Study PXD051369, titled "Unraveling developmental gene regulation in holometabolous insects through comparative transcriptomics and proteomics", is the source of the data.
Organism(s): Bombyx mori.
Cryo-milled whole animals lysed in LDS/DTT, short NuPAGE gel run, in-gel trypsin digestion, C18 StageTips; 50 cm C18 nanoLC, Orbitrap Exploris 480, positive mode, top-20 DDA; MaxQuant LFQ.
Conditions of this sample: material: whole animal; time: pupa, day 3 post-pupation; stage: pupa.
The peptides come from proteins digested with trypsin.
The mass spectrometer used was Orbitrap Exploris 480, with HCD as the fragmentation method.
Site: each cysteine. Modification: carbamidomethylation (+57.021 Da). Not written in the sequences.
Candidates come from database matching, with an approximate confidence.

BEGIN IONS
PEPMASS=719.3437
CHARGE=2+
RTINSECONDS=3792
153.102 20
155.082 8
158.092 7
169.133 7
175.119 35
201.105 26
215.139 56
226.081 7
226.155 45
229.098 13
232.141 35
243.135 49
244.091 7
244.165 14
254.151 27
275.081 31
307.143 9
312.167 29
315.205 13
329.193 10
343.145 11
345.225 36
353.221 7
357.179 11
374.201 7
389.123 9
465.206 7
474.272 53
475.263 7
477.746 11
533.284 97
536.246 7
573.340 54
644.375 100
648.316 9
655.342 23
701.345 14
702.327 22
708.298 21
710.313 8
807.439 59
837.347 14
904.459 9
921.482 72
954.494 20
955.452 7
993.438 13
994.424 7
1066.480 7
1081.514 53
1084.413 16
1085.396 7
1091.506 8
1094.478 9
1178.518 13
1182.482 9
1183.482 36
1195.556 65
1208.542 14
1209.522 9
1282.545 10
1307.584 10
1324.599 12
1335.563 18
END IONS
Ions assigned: 175.119 y1; 232.141 y2; 345.225 y3; 474.272 y4; 573.340 y5; 644.375 y6; 807.439 y7; 921.482 y8; 1081.514 y9; 1195.556 y10; 1324.599 y11; 243.135 b2; 357.179 b3; 158.092 y1-NH3; 904.459 y8-NH3; 1307.584 y11-NH3; 215.139 a2; 226.081 int(EN-H2O); 244.091 int(EN); 275.081 int(NC); 389.123 int(NCN)
Leading candidate: LENCNYAVELGR
Match confidence: 0.99
Competing matches: none close
Modifications: only the fixed ones
Mass error: +0.7 ppm
Matched intensity: 53%
Backbone bonds with an ion: 11 of 11
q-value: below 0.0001
Source protein: Homeostasis protein (IHoP, A0A1Q0AL85)
Protein positions: 462-473
Protein's organism: Bombyx mori
Neutral mass: 1436.673 Da
Stretches of unproven order: none